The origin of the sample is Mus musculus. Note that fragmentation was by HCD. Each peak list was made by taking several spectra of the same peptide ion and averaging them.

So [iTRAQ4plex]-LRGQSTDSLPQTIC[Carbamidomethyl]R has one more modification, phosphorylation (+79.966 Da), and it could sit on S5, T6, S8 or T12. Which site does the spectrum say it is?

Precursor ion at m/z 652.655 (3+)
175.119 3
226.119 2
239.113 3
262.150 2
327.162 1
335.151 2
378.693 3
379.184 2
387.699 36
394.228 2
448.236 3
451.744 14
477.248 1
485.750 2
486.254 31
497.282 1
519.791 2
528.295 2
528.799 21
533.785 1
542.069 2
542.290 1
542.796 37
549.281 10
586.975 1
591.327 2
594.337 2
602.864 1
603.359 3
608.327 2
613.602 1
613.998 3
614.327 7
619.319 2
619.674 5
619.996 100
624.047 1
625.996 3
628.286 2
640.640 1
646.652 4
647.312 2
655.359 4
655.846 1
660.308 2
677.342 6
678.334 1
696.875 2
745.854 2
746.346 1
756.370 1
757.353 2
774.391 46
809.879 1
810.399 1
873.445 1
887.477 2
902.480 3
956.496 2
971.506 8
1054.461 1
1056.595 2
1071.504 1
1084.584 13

S8 is the modified position, so the peptide reads [iTRAQ4plex]-LRGQSTDS[Phospho]LPQTIC[Carbamidomethyl]R. On the basis of b6^2+ at 394.228, b7^2+ at 451.744 and b7 at 902.480, the site that fits is S8, not T6. Localization to S8 is in line with b6^2+ at 394.228, b7^2+ at 451.744 and b7 at 902.480; localization to S5 is not. Evidence: y6^2+ at 387.699, y4 at 549.281 and y6 at 774.391. Fits S8. Does not fit T12.

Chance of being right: 99%
Identified fragments: 619.996 (p-98^3+), 774.391 (y6), 542.796 (b9-98^2+), 387.699 (y6^2+), 486.254 (b8-98^2+), 451.744 (b7^2+), 1084.584 (b9-98), 549.281 (y4), 971.506 (b8-98), 677.342 (y5), 646.652 (p-18^3+), 655.359 (b11-98^2+), 902.480 (b7), 378.693 (y6-18^2+), 448.236 (y3), 175.119 (y1), 887.477 (y7), 379.184 (y6-17^2+), 226.119 (internal-PQ), 335.151 (y2), 956.496 (y8-98), 394.228 (b6^2+), 660.308 (y5-17), 591.327 (b10-98^2+), 745.854 (b12-18^2+), 678.334 (y5 isotope), 746.346 (b12-17^2+), 327.162 (internal-PQT)